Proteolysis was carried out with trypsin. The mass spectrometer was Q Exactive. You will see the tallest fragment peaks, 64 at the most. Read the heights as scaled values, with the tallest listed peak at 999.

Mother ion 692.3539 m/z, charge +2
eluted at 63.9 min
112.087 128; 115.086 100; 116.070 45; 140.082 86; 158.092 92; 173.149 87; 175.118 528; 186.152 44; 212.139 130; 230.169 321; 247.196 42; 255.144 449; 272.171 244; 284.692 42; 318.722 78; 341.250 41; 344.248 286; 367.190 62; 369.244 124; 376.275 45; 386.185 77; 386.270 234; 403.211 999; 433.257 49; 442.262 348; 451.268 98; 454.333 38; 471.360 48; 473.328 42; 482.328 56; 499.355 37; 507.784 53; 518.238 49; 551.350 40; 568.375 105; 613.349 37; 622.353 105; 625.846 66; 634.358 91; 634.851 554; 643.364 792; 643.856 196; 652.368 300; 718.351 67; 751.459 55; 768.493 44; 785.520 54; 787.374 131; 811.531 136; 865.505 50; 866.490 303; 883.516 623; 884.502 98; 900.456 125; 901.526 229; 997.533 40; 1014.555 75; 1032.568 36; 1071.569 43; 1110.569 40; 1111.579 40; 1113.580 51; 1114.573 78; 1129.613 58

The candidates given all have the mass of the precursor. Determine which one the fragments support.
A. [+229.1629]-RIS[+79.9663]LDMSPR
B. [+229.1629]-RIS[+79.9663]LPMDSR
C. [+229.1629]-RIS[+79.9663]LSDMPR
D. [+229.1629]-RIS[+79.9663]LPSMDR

Option C.

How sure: 0.95
Ion assignments:
| m/z | ion |
|---|---|
| 403.21 | y3 |
| 643.36 | p-H3PO4^2 |
| 883.52 | b6-H3PO4 |
| 175.12 | y1 |
| 255.14 | y2-NH3 |
| 442.26 | b6-H3PO4^2 |
| 230.17 | tag ion |
| 272.17 | y2 |
| 386.27 | b1 |
| 787.37 | y7-H3PO4 |
| 112.09 | Imm-R-NH3 |
| 900.46 | y8-H3PO4 |
| 568.38 | b3-H3PO4 |
| 158.09 | y1-NH3 |
| 386.19 | y3-NH3 |
| 1014.56 | b7-H3PO4 |
| 718.35 | y6 |
| 482.33 | b2-NH3 |
| 507.78 | b7-H3PO4^2 |
| 518.24 | y4 |
| 471.36 | a2 |
| 768.49 | b5-H3PO4 |
| 499.36 | b2 |